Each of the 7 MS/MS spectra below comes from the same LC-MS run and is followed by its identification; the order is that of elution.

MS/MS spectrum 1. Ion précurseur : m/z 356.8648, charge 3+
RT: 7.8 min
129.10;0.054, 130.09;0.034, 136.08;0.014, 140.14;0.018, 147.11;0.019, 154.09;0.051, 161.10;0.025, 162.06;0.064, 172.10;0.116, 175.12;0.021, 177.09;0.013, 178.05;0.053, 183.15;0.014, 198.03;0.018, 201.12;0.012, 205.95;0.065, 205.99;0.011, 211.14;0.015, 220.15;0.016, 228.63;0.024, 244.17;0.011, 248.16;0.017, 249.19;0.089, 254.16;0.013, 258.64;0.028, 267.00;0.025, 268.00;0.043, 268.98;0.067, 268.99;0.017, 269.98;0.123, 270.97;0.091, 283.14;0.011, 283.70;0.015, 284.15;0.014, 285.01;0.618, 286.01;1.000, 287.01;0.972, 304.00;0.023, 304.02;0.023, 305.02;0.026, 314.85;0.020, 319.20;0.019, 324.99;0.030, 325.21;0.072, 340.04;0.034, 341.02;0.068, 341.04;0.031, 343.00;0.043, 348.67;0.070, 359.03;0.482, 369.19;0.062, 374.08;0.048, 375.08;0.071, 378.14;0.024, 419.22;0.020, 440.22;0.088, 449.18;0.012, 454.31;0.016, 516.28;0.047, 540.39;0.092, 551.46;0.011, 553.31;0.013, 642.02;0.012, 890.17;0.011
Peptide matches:
1. RPDALPGQSK | probable
Modified residues: none
Cleavages seen: 6 of 9
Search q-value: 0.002
Protein: Transducin-like enhancer protein 6 (TLE6, Q9H808)
Taxon: Homo sapiens
What each peak is: [(147.11, "y1"), (419.22, "y4"), (516.28, "y5"), (258.64, "y5++"), (254.16, "b2"), (369.19, "b3"), (440.22, "b4"), (553.31, "b5"), (129.10, "y1-H2O"), (130.09, "y1-NH3")]

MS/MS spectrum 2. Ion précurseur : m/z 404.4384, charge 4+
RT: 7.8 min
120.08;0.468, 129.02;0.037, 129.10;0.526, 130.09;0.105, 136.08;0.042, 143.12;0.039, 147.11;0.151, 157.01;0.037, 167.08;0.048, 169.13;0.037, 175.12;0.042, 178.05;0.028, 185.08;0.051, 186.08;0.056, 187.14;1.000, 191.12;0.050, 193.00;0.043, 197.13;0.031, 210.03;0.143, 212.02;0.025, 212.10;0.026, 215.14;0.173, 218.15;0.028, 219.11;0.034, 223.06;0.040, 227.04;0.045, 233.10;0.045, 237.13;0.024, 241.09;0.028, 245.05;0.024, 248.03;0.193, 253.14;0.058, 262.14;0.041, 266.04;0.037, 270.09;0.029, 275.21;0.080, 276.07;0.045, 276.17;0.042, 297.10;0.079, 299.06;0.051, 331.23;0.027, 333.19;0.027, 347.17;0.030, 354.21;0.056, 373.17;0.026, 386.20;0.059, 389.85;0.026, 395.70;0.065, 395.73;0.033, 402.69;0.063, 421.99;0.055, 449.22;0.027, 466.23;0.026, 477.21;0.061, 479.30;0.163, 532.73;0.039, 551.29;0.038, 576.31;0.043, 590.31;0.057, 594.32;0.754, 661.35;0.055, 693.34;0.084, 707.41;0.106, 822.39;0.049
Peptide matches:
1. FKEGAEMESSKEDK | probable
Modified residues: none
Cleavages seen: 6 of 13
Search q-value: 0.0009
Protein: Nucleotide exchange factor SIL1 (SIL1, Q9H173)
Taxon: Homo sapiens
What each peak is: [(147.11, "y1"), (262.14, "y2"), (693.34, "y6"), (347.17, "y6++"), (822.39, "y7"), (477.21, "y8++"), (276.17, "b2"), (129.10, "y1-H2O"), (130.09, "y1-NH3"), (373.17, "y3-H2O"), (402.69, "y7-H2O++"), (532.73, "y9-H2O++"), (120.08, "imm. F")]

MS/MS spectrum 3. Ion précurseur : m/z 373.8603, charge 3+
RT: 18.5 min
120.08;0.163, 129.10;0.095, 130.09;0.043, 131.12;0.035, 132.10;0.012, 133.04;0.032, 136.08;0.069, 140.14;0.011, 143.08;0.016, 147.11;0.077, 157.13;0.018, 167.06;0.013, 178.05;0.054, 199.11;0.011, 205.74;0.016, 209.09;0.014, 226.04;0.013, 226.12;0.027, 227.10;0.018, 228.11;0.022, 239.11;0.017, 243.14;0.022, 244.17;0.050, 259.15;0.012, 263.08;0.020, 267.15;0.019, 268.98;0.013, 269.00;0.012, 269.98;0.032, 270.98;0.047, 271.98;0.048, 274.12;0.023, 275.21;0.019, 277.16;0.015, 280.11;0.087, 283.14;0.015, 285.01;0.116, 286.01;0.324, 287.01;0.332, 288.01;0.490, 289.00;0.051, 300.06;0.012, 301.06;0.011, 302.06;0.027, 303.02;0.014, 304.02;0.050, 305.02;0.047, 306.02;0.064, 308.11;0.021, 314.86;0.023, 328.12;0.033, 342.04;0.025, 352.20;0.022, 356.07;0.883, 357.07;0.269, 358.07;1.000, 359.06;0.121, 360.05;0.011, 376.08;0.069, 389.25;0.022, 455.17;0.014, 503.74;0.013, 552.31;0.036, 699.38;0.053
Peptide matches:
1. LC[+57.0215]FFYNKK | probable
Modified residues: carbamidomethylation on C2
Cleavages seen: 7 of 7
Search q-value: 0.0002
Protein: Afamin (AFM, P43652)
Taxon: Homo sapiens
What each peak is: [(147.11, "y1"), (275.21, "y2"), (389.25, "y3"), (552.31, "y4"), (699.38, "y5"), (503.74, "y7++"), (274.12, "b2"), (129.10, "y1-H2O"), (130.09, "y1-NH3"), (120.08, "imm. F"), (133.04, "imm. C(cam)"), (136.08, "imm. Y")]

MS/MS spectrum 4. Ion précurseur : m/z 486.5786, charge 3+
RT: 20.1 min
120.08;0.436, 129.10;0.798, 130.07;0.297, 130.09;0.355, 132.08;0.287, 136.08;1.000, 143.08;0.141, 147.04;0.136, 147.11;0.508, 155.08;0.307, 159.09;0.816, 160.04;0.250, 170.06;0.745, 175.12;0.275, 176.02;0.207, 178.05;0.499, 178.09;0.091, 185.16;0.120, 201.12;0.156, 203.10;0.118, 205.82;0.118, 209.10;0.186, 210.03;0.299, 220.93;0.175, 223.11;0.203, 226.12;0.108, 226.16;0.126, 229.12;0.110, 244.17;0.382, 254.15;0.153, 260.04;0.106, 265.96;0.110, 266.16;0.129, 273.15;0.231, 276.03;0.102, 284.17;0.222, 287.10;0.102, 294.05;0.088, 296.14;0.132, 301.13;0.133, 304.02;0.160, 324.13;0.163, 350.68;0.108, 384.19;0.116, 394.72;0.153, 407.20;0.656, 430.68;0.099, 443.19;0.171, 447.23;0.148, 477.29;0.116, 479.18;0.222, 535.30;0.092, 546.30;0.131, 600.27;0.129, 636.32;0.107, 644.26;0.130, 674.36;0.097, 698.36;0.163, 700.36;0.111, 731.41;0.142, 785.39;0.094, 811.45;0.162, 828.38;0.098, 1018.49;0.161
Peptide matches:
1. WPGVSEQQVYHK | secure
Modified residues: none
Cleavages seen: 7 of 11
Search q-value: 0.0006
Protein: Poly(A)-specific ribonuclease PNLDC1 (PNLDC1, Q8NA58)
Taxon: Homo sapiens
What each peak is: [(147.11, "y1"), (284.17, "y2"), (447.23, "y3"), (546.30, "y4"), (674.36, "y5"), (1018.49, "y8"), (636.32, "y11++"), (129.10, "y1-H2O"), (130.09, "y1-NH3"), (266.16, "y2-H2O"), (785.39, "y6-NH3"), (254.15, "internal-PGV"), (136.08, "imm. Y"), (159.09, "imm. W")]

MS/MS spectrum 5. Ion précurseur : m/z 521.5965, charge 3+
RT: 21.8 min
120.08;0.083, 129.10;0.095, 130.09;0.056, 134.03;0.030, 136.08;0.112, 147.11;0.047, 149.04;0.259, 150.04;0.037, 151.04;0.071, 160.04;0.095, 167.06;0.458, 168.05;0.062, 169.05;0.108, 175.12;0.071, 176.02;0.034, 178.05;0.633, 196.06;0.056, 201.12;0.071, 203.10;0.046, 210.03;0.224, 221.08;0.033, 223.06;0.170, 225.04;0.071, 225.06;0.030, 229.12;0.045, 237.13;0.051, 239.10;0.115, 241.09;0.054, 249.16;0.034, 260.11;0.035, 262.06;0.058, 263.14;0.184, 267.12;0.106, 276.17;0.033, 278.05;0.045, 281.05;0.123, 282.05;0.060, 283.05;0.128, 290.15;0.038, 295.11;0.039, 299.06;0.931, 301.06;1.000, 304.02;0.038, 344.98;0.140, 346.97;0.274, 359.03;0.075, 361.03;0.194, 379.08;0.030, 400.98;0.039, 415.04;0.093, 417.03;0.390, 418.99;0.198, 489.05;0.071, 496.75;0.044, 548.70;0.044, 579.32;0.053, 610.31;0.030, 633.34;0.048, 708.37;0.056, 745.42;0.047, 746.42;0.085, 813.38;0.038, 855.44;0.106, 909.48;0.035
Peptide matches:
1. QNTGVAHFEYQIR | probable
Modified residues: none
Cleavages seen: 6 of 12
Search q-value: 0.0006
Protein: Protein jagged-1 (JAG1, P78504)
Taxon: Homo sapiens
What each peak is: [(175.12, "y1"), (579.32, "y4"), (708.37, "y5"), (855.44, "y6"), (496.75, "y7++"), (610.31, "y10++"), (120.08, "imm. F"), (136.08, "imm. Y")]

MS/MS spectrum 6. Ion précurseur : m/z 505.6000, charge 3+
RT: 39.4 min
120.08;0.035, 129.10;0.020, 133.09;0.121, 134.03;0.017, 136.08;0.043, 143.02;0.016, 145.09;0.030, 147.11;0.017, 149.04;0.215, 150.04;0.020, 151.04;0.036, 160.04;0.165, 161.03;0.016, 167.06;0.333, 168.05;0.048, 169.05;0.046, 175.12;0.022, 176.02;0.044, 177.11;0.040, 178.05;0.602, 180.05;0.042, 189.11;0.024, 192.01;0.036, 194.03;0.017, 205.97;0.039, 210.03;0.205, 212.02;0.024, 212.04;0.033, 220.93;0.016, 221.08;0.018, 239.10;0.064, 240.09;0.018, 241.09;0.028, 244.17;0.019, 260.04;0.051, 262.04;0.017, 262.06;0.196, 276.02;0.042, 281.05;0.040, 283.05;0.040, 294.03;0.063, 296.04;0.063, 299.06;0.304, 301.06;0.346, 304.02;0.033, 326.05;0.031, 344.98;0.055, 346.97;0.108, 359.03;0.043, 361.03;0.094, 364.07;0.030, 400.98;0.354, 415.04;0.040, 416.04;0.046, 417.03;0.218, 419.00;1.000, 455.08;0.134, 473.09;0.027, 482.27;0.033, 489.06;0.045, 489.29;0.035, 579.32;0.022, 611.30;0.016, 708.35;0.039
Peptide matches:
1. RPLDPLDPC[+57.0215]LYR | probable
Modified residues: carbamidomethylation on C9
Cleavages seen: 5 of 11
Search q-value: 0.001
Protein: N-acetyllactosaminide beta-1,3-N-acetylglucosaminyltransferase 4 (B3GNT4, Q9C0J1)
Taxon: Homo sapiens
What each peak is: [(175.12, "y1"), (611.30, "y4"), (708.35, "y5"), (482.27, "b4"), (579.32, "b5"), (136.08, "imm. Y")]

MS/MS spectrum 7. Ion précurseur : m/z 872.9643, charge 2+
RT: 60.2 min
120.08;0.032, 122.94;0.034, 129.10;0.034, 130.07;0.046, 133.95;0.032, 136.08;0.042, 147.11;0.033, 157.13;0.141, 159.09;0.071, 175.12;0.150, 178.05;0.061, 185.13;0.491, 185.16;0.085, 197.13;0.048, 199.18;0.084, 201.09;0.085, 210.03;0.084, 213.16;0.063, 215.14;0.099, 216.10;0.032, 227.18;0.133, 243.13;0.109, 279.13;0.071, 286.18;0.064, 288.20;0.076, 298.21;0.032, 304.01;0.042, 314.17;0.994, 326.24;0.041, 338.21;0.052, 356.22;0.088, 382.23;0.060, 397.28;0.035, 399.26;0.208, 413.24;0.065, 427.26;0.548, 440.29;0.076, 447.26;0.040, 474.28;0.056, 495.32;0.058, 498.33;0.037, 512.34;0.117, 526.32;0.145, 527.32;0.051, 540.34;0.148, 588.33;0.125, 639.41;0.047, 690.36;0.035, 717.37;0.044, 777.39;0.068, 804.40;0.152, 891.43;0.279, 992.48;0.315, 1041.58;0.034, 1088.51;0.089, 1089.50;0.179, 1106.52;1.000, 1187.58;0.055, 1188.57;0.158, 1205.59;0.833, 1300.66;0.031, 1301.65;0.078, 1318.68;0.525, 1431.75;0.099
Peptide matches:
1. LAEILVNTSSENWIR | secure
Modified residues: none
Cleavages seen: 13 of 14
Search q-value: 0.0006
Protein: NACHT, LRR and PYD domains-containing protein 7 (NLRP7, Q8WX94)
Taxon: Homo sapiens
What each peak is: [(175.12, "y1"), (288.20, "y2"), (474.28, "y3"), (588.33, "y4"), (717.37, "y5"), (804.40, "y6"), (891.43, "y7"), (992.48, "y8"), (1106.52, "y9"), (1205.59, "y10"), (1318.68, "y11"), (1431.75, "y12"), (185.13, "b2"), (314.17, "b3"), (427.26, "b4"), (540.34, "b5"), (639.41, "b6"), (1088.51, "y9-H2O"), (1089.50, "y9-NH3"), (1187.58, "y10-H2O"), (1188.57, "y10-NH3"), (1300.66, "y11-H2O"), (1301.65, "y11-NH3"), (157.13, "a2"), (286.18, "a3"), (399.26, "a4"), (512.34, "a5"), (185.16, "internal-LV-CO"), (199.18, "internal-IL-CO"), (201.09, "internal-AE"), (213.16, "internal-LV"), (215.14, "internal-EI-CO"), (216.10, "internal-NT"), (227.18, "internal-IL"), (243.13, "internal-EI"), (326.24, "internal-ILV"), (338.21, "internal-EIL-H2O"), (356.22, "internal-EIL"), (440.29, "internal-ILVN"), (159.09, "imm. W")]

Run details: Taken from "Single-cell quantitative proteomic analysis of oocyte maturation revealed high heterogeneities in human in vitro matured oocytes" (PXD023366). This one is from Homo sapiens. Recorded for this sample: material: oocyte (single cell); time: germinal vesicle stage; treatment: none (immature). The peptides come from proteins digested with trypsin. These are HCD spectra acquired on Q Exactive HF.